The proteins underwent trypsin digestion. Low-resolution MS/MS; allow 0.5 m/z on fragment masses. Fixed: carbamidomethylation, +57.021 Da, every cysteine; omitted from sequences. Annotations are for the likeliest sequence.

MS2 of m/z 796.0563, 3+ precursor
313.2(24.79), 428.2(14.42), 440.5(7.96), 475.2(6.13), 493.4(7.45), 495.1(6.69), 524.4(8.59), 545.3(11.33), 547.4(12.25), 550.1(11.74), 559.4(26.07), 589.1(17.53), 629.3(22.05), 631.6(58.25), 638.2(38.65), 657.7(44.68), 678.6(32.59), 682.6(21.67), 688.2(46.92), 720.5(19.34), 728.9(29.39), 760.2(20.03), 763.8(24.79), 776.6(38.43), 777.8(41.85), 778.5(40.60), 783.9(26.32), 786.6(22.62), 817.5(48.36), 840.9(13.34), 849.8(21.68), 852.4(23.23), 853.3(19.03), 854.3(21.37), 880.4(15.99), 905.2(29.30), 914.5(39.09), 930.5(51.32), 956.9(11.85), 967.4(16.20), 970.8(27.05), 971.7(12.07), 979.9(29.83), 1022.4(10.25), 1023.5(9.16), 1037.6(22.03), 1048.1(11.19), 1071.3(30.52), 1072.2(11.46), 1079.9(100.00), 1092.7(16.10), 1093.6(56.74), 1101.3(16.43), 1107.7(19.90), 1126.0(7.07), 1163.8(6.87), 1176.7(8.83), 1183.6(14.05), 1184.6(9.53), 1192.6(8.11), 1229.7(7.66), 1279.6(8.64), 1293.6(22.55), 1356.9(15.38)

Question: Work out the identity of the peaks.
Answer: y2 +QR[+10.0083] 313.2, y3 +D 428.2, y4 +M 559.4, y6 +EE 817.5, y7 +L 930.5, y8 +Y 1093.6, y8++ 547.4, y9 +V 1192.6, y10 +S 1279.6, y18++ 1079.9, b7 778.5, b10 +ETV 1107.7, b12 +SV 1293.6, b13++ +Y 728.9, b16++ +LEE 914.5, b18++ +MD 1037.6, y18-H2O++ 1071.3, b11-H2O 1176.7, b11-H2O++ 589.1, b14-H2O++ 776.6, b19-H2O++ 1092.7, y17+++ or y5 688.2

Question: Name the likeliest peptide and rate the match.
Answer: NIPTSK[+8.0142]EETVSVYLEEMDQR[+10.0083] (confidence 0.99)

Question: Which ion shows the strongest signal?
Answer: m/z 1079.9 is identified as y18++, representing the last 18 residues (PTSKEETVSVYLEEMDQR), charge 2+.

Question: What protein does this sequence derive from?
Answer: Bifunctional protein PyrR (pyrR, A6QG99), residues 150 to 169.

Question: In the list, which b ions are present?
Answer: b7, b10, b12, b13, b16 and b18.